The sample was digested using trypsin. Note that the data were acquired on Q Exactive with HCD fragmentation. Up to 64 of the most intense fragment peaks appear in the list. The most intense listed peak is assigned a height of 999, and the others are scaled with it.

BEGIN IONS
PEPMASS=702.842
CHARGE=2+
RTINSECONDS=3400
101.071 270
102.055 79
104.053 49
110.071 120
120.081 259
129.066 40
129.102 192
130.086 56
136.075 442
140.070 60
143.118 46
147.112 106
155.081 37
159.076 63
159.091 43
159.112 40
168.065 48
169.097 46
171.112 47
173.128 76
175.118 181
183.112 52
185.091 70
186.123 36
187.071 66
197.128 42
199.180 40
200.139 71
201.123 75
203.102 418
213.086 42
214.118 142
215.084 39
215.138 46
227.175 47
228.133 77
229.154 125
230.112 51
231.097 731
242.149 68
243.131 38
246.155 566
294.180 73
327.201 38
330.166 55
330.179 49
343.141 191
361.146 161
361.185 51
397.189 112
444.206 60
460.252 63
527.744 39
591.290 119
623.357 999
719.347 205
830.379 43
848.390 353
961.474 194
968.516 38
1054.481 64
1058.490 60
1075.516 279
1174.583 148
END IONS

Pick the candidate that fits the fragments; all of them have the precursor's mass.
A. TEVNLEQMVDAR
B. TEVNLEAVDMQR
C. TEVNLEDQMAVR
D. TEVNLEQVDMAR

A. b and y ions with a match: 13 for A, 9 for B, 9 for C and 11 for D.

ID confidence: firm, 99%
Annotated peaks: [(175.118, "y1 +R"), (246.155, "y2 +A"), (361.185, "y3 +D"), (460.252, "y4 +V"), (591.290, "y5 +M"), (719.347, "y6 +Q"), (848.390, "y7 +E"), (961.474, "y8 +L"), (1075.516, "y9 +N"), (1174.583, "y10 +V"), (231.097, "b2 +TE"), (330.166, "b3 +V"), (444.206, "b4 +N"), (830.379, "y7-H2O"), (1058.490, "y9-NH3"), (213.086, "b2-H2O"), (203.102, "a2"), (159.076, "internal-DA-CO"), (186.123, "internal-VN-CO"), (187.071, "internal-DA"), (200.139, "internal-NL-CO"), (214.118, "internal-VN"), (215.138, "internal-LE-CO"), (228.133, "internal-NL"), (243.131, "internal-LE"), (327.201, "internal-VNL"), (101.071, "immonium Q"), (102.055, "immonium E"), (104.053, "immonium M")]